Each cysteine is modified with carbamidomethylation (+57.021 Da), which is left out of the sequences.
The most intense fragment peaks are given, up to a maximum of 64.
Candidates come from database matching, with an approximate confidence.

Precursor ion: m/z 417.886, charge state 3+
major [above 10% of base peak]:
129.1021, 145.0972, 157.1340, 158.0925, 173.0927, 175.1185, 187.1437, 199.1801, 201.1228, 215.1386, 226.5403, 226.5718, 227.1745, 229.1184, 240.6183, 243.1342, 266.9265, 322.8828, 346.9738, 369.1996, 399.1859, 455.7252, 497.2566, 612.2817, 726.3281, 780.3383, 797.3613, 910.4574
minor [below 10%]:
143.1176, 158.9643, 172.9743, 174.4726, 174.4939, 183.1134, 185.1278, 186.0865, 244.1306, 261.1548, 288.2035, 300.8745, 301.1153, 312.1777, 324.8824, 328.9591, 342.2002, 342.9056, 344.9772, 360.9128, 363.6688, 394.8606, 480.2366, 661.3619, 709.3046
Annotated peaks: y1 (175.1185); y2 (312.1777); y3 (369.1996); y4 (497.2566); y5 (612.2817); y6 (726.3281); y6 2+ (363.6688); y7 (797.3613); y7 2+ (399.1859); y8 (910.4574); y8 2+ (455.7252); b2 (229.1184); b3 (342.2002); y1-NH3 (158.0925); y4-NH3 (480.2366); y4-NH3 2+ (240.6183); y6-NH3 (709.3046); y7-NH3 (780.3383); a2 (201.1228); int(IA-CO) (157.1340); int(IA) (185.1278); int(AN) (186.0865); int(II-CO) (199.1801); int(EI-CO) (215.1386); int(II) (227.1745); int(EI) (243.1342); int(AND) (301.1153)
Top candidate: VEIIANDQGHR 0.99
Modified residues: none; Elemental formula: C52H86N18O18; Calculated monoisotopic mass: 1250.6367 Da; Bond coverage: 9 of 10; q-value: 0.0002; Measured neutral mass: 1250.636 Da

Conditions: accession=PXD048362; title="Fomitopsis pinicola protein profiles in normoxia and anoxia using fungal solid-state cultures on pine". Species: Fomitopsis pinicola. Digestion enzyme: trypsin. Note that the instrument was Orbitrap Exploris 480.